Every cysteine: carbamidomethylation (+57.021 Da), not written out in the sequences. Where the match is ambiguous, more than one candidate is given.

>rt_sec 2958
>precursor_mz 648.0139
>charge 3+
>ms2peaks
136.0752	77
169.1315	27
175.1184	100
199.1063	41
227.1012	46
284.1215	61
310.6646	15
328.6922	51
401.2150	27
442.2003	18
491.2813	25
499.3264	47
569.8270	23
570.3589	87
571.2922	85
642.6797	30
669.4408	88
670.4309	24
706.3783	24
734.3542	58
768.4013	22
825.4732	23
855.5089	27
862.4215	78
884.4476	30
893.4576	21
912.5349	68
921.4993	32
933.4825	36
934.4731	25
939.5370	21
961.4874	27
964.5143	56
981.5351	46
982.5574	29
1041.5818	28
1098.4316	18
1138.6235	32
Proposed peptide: RVGGSNYQVPVEVRPER
Confidence in the match: 99%
Other candidates: none found
Precursor error: +0.9 ppm
Explained intensity: 53%
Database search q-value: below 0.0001
Species: Streptococcus pneumoniae
Measured neutral mass: 1941.020 Da
Residues the ladder does not order: V2-N6, P10-E12, V13-R14, P15-E16
Fragment annotation: y(1) 175.1184, y(3) 401.2150, y(5)++ 328.6922, y(8) 981.5351, y(8)++ 491.2813, y(16)++ 893.4576, b(6) 571.2922, b(7) 734.3542, b(8) 862.4215, b(9) 961.4874, b(16)++ 884.4476, y(6)-NH3 768.4013, y(8)-NH3 964.5143, a(9) 933.4825, int. PE-CO 199.1063, int. PE 227.1012, Y immonium 136.0752

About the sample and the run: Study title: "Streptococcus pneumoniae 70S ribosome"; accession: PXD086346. Derived from Streptococcus pneumoniae TIGR4. Recorded for this sample: strain: TIGR4; material: purified 70S ribosome; extract: in-gel trypsin digest, three gel slices. The proteins had been digested by trypsin. Acquisition was done on Q Exactive HF.